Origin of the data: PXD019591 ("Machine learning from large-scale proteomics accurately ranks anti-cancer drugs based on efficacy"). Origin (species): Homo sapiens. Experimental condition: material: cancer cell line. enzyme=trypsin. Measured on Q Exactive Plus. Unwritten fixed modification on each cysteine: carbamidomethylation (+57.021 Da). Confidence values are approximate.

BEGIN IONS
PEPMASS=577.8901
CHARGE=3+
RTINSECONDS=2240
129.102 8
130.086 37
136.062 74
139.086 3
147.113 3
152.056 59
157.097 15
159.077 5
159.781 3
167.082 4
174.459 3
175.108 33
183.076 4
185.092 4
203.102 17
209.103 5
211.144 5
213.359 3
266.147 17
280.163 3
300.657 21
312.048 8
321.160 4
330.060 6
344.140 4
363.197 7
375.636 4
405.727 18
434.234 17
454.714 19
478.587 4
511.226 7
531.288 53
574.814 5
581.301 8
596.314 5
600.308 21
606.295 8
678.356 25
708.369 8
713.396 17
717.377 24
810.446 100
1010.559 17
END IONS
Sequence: not identified